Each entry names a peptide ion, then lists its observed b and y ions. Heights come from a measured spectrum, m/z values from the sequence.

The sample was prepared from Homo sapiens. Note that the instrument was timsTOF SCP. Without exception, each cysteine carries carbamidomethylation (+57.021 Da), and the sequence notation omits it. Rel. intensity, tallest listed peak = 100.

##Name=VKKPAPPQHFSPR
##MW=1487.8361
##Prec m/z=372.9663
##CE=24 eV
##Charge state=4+
ProductMz & Height & annotation \\
322.169 & 71 & y5(2+) \\
356.266 & 25 & b3 \\
359.204 & 43 & y3 \\
434.725 & 66 & y7(2+) \\
453.318 & 36 & b4 \\
483.251 & 100 & y8(2+) \\
506.272 & 57 & y4 \\
518.770 & 58 & y9(2+) \\
524.355 & 29 & b5 \\
567.296 & 49 & y10(2+) \\
621.408 & 24 & b6 \\
643.331 & 57 & y5 \\
771.390 & 61 & y6 \\
868.442 & 33 & y7 \\
965.495 & 36 & y8 \\

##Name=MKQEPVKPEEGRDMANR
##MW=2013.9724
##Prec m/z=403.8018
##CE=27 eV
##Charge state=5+
ProductMz & Height & annotation \\
360.199 & 50 & y3 \\
388.201 & 32 & b3 \\
410.198 & 71 & y7(2+) \\
474.719 & 54 & y8(2+) \\
491.239 & 36 & y4 \\
517.244 & 36 & b4 \\
539.241 & 33 & y9(2+) \\
587.767 & 100 & y10(2+) \\
606.266 & 55 & y5 \\
651.815 & 49 & y11(2+) \\
701.349 & 30 & y12(2+) \\
749.875 & 36 & y13(2+) \\

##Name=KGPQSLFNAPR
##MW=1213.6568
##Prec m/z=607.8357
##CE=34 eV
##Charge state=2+
ProductMz & Height & annotation \\
272.172 & 45 & y2 \\
343.209 & 58 & y3 \\
411.235 & 35 & b4 \\
457.252 & 27 & y4 \\
498.267 & 51 & b5 \\
604.320 & 100 & y5 \\
611.351 & 65 & b6 \\
717.404 & 25 & y6 \\
804.436 & 77 & y7 \\
872.462 & 9 & b8 \\
932.495 & 54 & y8 \\
943.500 & 29 & b9 \\
1029.548 & 25 & y9 \\
1040.552 & 23 & b10 \\
1086.569 & 21 & y10 \\

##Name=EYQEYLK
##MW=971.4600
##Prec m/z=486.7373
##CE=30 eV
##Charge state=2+
ProductMz & Height & annotation \\
260.197 & 45 & y2 \\
293.113 & 37 & b2 \\
421.172 & 58 & b3 \\
423.260 & 50 & y3 \\
550.214 & 47 & b4 \\
552.303 & 53 & y4 \\
680.361 & 100 & y5 \\
843.425 & 23 & y6 \\

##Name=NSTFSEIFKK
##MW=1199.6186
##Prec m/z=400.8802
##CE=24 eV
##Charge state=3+
ProductMz & Height & annotation \\
275.208 & 64 & y2 \\
376.221 & 100 & y6(2+) \\
422.276 & 24 & y3 \\
449.755 & 92 & y7(2+) \\
500.279 & 60 & y8(2+) \\
535.360 & 81 & y4 \\
543.795 & 90 & y9(2+) \\
664.403 & 56 & y5 \\
751.435 & 92 & y6 \\
898.503 & 46 & y7 \\